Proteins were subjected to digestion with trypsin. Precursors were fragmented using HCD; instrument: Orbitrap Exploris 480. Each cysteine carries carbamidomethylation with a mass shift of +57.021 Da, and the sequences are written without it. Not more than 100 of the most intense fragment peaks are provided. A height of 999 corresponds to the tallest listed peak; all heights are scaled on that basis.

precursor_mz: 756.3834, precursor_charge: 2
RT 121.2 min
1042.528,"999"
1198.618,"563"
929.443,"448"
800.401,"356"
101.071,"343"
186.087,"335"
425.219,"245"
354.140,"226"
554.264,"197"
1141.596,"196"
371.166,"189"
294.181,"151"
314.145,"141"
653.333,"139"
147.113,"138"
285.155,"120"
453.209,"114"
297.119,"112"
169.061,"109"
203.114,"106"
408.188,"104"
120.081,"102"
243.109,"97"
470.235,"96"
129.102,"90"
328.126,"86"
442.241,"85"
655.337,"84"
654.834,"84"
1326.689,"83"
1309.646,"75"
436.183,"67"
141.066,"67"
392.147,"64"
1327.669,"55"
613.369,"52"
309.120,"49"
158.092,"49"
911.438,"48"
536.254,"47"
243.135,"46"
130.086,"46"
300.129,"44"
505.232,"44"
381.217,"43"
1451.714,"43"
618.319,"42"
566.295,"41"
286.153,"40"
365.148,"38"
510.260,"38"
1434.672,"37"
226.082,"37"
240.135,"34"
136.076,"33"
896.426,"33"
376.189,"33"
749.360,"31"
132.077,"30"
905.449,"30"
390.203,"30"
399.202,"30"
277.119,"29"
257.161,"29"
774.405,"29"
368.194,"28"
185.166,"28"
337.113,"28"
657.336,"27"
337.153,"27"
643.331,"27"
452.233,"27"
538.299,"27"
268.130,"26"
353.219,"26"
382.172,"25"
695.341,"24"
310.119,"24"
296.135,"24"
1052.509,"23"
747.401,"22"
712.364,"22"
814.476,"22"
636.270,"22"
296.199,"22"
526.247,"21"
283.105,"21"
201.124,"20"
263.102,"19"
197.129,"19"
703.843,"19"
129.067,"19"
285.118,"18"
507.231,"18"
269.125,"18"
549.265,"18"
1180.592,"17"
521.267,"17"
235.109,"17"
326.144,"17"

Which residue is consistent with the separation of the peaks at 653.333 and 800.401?
Gap 147.068: phenylalanine (F), residue mass 147.068.

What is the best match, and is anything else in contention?
ANQGVLEFVEMFK (very high, 99%)

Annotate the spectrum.
y8 at 1042.528; y10 at 1198.618; y7 at 929.443; y6 at 800.401; Q immonium at 101.071; b2 at 186.087; y3 at 425.219; b4-NH3 at 354.140; y4 at 554.264; y9 at 1141.596; b4 at 371.166; y2 at 294.181; b3 at 314.145; y5 at 653.333; y1 at 147.113; internal QGV at 285.155; b5-NH3 at 453.209; b3-NH3 at 297.119; b2-NH3 at 169.061; F immonium at 120.081; internal NQ at 243.109; b5 at 470.235; y1-H2O at 129.102; a5 at 442.241; y11-H2O 2+ 13C at 655.337; y11-H2O 2+ at 654.834; y11-NH3 at 1309.646; a2 at 158.092; y7-H2O at 911.438; y4-H2O at 536.254; internal LE at 243.135; y1-NH3 at 130.086; internal NQG at 300.129; internal EFVE at 505.232; b6-NH3 at 566.295; a3 at 286.153; internal EFV at 376.189; internal LEF at 390.203; internal EF at 277.119; b7-NH3 at 695.341; b3-H2O at 296.135; b7 at 712.364